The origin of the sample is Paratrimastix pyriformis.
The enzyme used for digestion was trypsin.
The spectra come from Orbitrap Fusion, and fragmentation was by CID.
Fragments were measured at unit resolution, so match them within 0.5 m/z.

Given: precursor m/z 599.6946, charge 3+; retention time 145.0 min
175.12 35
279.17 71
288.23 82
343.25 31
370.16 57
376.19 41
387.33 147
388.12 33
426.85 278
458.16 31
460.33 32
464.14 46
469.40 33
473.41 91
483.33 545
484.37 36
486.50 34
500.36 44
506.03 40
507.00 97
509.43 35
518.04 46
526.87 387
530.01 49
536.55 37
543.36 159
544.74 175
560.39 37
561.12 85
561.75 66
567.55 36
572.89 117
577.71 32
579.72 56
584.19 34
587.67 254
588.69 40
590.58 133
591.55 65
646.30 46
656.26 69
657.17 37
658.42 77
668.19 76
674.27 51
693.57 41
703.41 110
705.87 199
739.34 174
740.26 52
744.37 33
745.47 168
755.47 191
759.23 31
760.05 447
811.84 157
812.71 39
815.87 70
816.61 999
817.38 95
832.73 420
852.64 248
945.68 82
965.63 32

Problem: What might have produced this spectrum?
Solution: {"(tmt)-DIPLAIISSDGVVIR": "99%"}

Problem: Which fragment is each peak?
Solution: 175.12 y1, 288.23 y2, 387.33 y3, 486.50 y4, 543.36 y5, 658.42 y6, 745.47 y7, 945.68 y9, 473.41 y9(2+), 530.01 y10(2+), 852.64 b6, 426.85 b6(2+), 965.63 b7, 483.33 b7(2+), 526.87 b8(2+), 705.87 b12(2+), 755.47 b13(2+), 811.84 b14(2+), 469.40 y4-17

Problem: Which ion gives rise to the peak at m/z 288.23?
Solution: Assignment for m/z 288.23: y2, i.e. the last 2 residues (IR), charge 1+.

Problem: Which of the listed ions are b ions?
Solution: b6, b7, b8, b12, b13 and b14.